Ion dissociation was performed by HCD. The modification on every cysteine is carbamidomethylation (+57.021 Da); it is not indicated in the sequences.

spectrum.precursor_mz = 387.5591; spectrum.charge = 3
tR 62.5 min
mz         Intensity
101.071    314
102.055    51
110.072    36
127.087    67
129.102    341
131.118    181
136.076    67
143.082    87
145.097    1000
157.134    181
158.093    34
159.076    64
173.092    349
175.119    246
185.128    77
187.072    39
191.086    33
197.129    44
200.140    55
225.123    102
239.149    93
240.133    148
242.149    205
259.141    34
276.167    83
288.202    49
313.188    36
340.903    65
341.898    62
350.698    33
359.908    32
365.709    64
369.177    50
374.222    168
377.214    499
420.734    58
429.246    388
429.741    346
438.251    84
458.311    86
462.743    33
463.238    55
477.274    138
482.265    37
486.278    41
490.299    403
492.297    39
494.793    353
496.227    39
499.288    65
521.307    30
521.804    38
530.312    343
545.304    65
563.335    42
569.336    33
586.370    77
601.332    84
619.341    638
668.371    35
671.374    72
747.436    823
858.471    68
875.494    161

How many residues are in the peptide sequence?
It has 10 residues.

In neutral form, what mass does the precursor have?
1159.655 Da, calculated as (m/z − 1.00728) × 3.

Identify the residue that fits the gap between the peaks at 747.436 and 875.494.
Peak-to-peak difference 128.058; matches glutamine (Q), residue mass 128.059.

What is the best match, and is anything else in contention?
TALQKEITTR
Confidence: near certain, 99%
Other candidates: none in contention

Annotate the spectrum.
y1 at 175.119 | y2 at 276.167 | y3 at 377.214 | y4 at 490.299 | y5 at 619.341 | y6 at 747.436 | y6++ at 374.222 | y7 at 875.494 | y7++ at 438.251 | y8++ at 494.793 | y9++ at 530.312 | b2 at 173.092 | b6 at 671.374 | y1-NH3 at 158.093 | y2-NH3 at 259.141 | y5-H2O at 601.332 | y6-NH3++ at 365.709 | y7-NH3 at 858.471 | y7-H2O++ at 429.246 | y7-NH3++ at 429.741 | y8-NH3++ at 486.278 | y9-H2O++ at 521.307 | y9-NH3++ at 521.804 | a2 at 145.097 | int AL-CO at 157.134 | int AL at 185.128 | int LQ at 242.149 | int ALQ at 313.188 | int LQKE at 499.288 | Q immonium at 101.071 | E immonium at 102.055

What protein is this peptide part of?
Epithelial cell adhesion molecule (EPCAM, P16422), residues 164 to 173.